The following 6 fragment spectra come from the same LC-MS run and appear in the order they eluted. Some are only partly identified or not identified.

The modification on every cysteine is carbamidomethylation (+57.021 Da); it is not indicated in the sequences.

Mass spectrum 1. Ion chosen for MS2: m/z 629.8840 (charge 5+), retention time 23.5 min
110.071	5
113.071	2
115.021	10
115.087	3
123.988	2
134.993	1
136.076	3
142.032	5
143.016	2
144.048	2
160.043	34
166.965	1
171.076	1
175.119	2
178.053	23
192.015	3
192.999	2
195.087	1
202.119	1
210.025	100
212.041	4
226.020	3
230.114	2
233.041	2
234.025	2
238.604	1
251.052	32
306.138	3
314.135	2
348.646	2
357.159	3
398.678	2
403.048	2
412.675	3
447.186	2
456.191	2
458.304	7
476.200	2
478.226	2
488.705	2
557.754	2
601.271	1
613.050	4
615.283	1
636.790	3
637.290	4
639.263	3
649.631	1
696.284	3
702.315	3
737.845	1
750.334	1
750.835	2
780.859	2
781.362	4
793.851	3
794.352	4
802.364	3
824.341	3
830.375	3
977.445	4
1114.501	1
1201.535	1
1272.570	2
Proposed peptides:
- HGHSGYGQSTQ(deam)TGSRSSRASHFQSHSSER picked at isotope +1 [favoured, 65%]
- HGHSGYGQSTQTGSRSSRASHFQSHSSER picked at isotope +2 [outside chance, 25%]
The 1 Da shift has two readings: isotope or deamidation.
Organism: Homo sapiens | Neutral mass: 3144.384 Da (M+1 peak)
Fragment matches, assuming the first:
mz,ion
110.071,imm H
136.076,imm Y
175.119,y(1)
195.087,b(2)
238.604,b(5)++
314.135,b(3)-H2O
348.646,b(7)++
412.675,b(8)++
447.186,b(9)-H2O++
456.191,b(9)++
476.200,b(5)
478.226,y(4)
557.754,y(9)++
601.271,y(10)++
615.283,y(5)
636.790,y(11)++
637.290,y(11)++ M+1
639.263,b(6)
696.284,b(7)
702.315,y(6)
824.341,b(8)
830.375,y(7)
977.445,y(8)
1114.501,y(9)
1201.535,y(10)
1272.570,y(11)

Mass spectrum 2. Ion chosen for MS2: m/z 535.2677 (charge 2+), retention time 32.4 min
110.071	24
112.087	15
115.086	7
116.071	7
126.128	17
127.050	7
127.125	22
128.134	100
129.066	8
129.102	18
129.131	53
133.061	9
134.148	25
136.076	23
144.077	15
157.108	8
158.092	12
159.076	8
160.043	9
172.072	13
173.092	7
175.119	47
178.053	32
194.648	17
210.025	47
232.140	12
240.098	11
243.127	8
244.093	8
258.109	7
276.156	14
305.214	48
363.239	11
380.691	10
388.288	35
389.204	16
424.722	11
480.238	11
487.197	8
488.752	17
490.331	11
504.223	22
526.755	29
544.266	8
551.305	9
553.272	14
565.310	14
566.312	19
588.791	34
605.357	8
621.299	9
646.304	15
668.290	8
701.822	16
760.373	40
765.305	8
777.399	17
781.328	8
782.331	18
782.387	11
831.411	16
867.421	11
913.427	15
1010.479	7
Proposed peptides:
- RMTDYNIR picked at isotope +1 [favoured, 80%]
Neutral mass: 1068.521 Da (M+1 peak)
Fragment matches:
mz,ion
112.087,imm R-NH3
136.076,imm Y
157.108,y(1)-H2O
158.092,y(1)-NH3
175.119,y(1)
487.197,b(4)-NH3
504.223,b(4)
565.310,y(4)
566.312,y(4) M+1
781.328,b(6)
782.331,b(6) M+1

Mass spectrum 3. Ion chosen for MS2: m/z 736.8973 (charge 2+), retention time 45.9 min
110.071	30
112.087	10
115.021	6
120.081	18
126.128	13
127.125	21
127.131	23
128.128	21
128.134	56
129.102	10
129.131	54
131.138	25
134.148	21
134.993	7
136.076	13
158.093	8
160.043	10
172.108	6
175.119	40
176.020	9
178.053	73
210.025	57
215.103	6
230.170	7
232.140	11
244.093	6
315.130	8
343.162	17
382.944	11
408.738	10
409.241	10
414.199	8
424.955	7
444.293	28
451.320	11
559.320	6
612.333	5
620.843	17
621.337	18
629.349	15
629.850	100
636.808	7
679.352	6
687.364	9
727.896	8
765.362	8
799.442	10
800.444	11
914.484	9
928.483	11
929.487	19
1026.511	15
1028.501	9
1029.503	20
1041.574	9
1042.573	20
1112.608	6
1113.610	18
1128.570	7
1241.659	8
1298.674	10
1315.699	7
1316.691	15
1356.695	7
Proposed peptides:
- VDQALETRDVIGR picked at isotope +1 [secure, 99%]
PTMs: none | Calculated mass: 1470.7791 Da | Matched intensity: 38% | Organism: Mus musculus | Neutral mass: 1471.780 Da (M+1 peak)
Fragment matches:
mz,ion
112.087,imm R-NH3
158.093,y(1)-NH3
175.119,y(1)
215.103,b(2)
232.140,y(2)
315.130,internal-DQA
343.162,b(3)
408.738,y(7)++
409.241,y(7)++ M+1
414.199,b(4)
444.293,y(4)
559.320,y(5)
629.349,y(11)++
629.850,y(11)++ M+1
799.442,y(7)-NH3
800.444,y(7)-NH3 M+1
928.483,y(8)-NH3
929.487,y(8)-NH3 M+1
1028.501,b(9)
1029.503,b(9) M+1
1041.574,y(9)-NH3
1042.573,y(9)-NH3 M+1
1112.608,y(10)-NH3
1113.610,y(10)-NH3 M+1

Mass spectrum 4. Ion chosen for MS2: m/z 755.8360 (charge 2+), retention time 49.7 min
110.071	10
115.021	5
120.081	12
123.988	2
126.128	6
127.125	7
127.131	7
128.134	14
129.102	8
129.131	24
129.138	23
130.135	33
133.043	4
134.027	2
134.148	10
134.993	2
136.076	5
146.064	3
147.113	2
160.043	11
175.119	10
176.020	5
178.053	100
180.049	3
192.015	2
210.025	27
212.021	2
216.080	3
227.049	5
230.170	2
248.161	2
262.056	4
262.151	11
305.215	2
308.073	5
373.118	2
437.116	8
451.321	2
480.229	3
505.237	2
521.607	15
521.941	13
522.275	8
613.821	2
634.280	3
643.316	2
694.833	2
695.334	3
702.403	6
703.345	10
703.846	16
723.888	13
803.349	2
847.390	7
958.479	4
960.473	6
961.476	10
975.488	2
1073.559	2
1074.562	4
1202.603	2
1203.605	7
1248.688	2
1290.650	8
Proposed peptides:
- CM(ox)EIINVEAGDSR picked at isotope +1 [probable, 85%]
PTMs: oxidation on M2 | Calculated mass: 1508.6599 Da | Matched intensity: 16% | Organism: Mus musculus | Neutral mass: 1509.657 Da (M+1 peak)
Fragment matches:
mz,ion
133.043,a(1)
175.119,y(1)
262.151,y(2)
308.073,b(2)
373.118,b(3)-CH4SO
437.116,b(3)
505.237,y(5)
634.280,y(6)
847.390,y(8)
960.473,y(9)
961.476,y(9) M+1
1073.559,y(10)
1074.562,y(10) M+1
1202.603,y(11)
1203.605,y(11) M+1

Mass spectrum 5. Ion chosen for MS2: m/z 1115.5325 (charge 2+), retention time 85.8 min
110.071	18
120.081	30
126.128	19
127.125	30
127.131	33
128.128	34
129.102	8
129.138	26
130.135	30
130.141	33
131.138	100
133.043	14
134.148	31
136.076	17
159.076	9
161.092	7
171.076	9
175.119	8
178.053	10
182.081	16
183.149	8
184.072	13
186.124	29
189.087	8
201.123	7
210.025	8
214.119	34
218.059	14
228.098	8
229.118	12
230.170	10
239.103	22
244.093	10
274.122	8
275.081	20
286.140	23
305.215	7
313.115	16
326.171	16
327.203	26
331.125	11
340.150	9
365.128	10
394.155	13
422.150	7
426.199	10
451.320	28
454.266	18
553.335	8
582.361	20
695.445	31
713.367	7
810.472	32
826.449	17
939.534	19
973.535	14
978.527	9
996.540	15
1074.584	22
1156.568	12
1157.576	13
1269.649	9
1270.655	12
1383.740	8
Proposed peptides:
- IDGASPLDKVCLIGCGFSTGY [probable, 90%]
PTMs: only the fixed ones | Calculated mass: 2229.0446 Da | Mass error: +2.6 ppm | Matched intensity: 20% | Organism: Mus musculus | Neutral mass: 2229.050 Da | Peptide ends: one end was not made by the enzyme
Fragment matches:
mz,ion
120.081,imm F
133.043,imm C(cam)
136.076,imm Y
182.081,y(1)
201.123,a(2)
229.118,b(2)
239.103,y(2)
286.140,b(3)
340.150,y(3)
426.199,b(5)-H2O
978.527,b(10)-H2O
996.540,b(10)
1156.568,b(11)
1157.576,b(11) M+1
1269.649,b(12)
1270.655,b(12) M+1

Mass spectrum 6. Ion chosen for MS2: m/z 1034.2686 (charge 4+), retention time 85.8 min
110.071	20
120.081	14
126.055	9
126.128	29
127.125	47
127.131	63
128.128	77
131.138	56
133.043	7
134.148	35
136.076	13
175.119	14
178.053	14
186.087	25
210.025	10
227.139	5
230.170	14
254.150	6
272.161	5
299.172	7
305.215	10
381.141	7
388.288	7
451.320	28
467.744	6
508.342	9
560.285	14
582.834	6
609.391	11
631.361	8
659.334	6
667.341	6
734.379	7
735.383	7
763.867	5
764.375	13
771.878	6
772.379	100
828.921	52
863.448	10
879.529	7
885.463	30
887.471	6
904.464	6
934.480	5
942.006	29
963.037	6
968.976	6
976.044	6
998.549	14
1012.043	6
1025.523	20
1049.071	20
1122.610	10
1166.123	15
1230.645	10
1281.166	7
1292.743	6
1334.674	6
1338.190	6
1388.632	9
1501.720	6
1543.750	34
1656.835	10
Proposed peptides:
- VEFDDKGN(deam)VITSYGNPILLNSSIPEDATIKADINQWR [outside chance, 20%]
- VEFDDKGNVITSYGN(deam)PILLNSSIPEDATIKADINQWR [outside chance, 15%]
- VEFDDKGNVITSYGNPILLN(deam)SSIPEDATIKADINQWR [outside chance, 10%]
Neutral mass: 4133.045 Da
Fragment matches, assuming the first:
mz,ion
120.081,imm F
136.076,imm Y
175.119,y(1)
771.878,y(13)-NH3++
828.921,y(14)++
885.463,y(15)++
1656.835,y(14)

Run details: Organisms in this study: Acyrthosiphon pisum and Mus musculus. Carbonate membrane enrichment, NEM blocking of free cysteines, Lys-C/trypsin digestion, TMTpro labelling, SDC acid precipitation, DTT de-palmitoylation and iodoacetamide alkylation, high-pH RP fractionation into 20 fractions; nanoLC C18, Orbitrap Exploris 480, HCD. Cleaved with trypsin. Peptides were fragmented with HCD.